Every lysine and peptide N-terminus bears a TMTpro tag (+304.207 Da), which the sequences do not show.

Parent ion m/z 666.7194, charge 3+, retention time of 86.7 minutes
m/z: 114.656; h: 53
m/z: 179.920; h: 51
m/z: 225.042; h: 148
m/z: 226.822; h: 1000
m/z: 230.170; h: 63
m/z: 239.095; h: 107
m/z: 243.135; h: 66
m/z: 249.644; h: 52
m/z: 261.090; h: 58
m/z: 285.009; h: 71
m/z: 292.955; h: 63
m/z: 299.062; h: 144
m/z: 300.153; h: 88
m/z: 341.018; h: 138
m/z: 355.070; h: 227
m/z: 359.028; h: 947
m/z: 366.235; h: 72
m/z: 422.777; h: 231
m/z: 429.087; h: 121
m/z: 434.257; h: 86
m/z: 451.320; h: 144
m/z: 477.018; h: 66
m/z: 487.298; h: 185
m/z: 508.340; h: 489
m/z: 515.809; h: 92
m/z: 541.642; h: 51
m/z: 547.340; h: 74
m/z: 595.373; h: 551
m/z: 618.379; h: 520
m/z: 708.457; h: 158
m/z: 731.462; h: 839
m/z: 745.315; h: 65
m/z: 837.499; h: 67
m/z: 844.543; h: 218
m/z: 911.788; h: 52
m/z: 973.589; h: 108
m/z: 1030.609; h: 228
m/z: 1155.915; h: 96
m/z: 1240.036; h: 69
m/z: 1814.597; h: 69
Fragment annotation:
451.320,y1 +K
508.340,y2 +G
595.373,y3 +S
708.457,y4 +I
837.499,y5 +E
434.257,b1 +E
547.340,b2 +L
618.379,b3 +A
731.462,b4 +L
844.543,b5 +L
973.589,b6 +E
1030.609,b7 +G
243.135,internal LE
261.090,internal ME
300.153,internal LEG
Shortlist:
* ELALLEGMEISGK: 0.99
Mods: only the fixed ones
Molecular formula: C76[13C]14H154N16[15N]4O27S
Theoretical neutral mass: 1997.1364 Da
Error: -0.0 ppm
Explained intensity: 47%
Bond coverage: 12 of 12
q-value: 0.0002
Measured neutral mass: 1997.136 Da
Stretches of unproven order: none

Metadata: Enzymatic digestion was performed using trypsin. Measured on Orbitrap Fusion Lumos.